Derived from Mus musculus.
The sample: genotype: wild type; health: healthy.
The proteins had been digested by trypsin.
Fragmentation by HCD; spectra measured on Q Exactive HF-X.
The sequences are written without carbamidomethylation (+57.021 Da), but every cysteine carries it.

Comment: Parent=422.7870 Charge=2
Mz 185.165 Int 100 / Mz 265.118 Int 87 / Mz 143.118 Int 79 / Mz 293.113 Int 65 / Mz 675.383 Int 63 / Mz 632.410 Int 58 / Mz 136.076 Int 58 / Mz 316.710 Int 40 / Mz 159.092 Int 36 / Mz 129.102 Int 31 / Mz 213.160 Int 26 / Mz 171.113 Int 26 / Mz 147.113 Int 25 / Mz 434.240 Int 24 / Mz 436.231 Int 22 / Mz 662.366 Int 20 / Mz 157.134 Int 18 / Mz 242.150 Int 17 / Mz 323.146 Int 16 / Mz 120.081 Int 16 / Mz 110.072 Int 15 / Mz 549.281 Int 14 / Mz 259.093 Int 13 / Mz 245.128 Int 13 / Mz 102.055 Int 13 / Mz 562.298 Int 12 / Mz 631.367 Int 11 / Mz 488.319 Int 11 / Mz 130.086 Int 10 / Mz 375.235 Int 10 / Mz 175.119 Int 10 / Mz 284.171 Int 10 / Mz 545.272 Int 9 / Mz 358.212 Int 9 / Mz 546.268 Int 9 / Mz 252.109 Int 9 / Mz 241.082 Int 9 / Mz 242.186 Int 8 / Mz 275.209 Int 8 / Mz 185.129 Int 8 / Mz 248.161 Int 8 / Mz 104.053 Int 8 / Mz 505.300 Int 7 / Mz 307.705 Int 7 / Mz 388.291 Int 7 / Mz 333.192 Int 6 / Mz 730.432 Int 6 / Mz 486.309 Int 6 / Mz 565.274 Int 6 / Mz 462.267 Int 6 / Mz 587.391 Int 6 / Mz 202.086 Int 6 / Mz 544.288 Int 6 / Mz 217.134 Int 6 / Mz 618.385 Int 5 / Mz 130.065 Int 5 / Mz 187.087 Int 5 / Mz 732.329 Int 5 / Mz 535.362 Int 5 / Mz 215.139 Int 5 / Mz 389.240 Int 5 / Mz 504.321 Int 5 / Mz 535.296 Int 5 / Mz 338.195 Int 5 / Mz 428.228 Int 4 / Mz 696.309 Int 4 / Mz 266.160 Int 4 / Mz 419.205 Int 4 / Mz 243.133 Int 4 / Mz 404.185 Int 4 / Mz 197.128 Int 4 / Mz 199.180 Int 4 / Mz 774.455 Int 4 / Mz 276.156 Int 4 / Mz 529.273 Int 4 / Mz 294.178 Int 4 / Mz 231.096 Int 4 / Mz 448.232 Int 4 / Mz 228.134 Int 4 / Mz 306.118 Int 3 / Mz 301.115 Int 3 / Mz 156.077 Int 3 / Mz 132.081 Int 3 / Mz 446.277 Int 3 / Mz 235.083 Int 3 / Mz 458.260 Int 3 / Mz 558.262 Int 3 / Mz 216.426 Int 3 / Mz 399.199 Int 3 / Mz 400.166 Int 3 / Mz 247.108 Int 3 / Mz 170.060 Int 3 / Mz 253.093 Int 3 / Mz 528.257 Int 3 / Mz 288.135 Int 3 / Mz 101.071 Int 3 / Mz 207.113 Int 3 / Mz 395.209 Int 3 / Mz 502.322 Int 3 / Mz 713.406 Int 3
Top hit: LVPFLKK
Confidence: firm
Elemental formula: C43H73N9O8; Error: +1.5 ppm; Explained intensity: 26%; Measured neutral mass: 843.559 Da
Fragment assignments: 120.08 = immonium F, 129.10 = y1-H2O, 130.09 = y1-NH3, 147.11 = y1, 185.17 = a2, 213.16 = b2, 275.21 = y2, 316.71 = y5 2+, 358.21 = PFL internal, 388.29 = y3, 486.31 = PFLK internal, 535.36 = y4, 632.41 = y5
Likely interfering peptide: NHALVWFDHK (3+, m/z 422.88): 252.11 = b2, 284.17 = y2, 323.15 = b3, 399.20 = y3, 436.23 = b4, 535.30 = b5, 546.27 = y4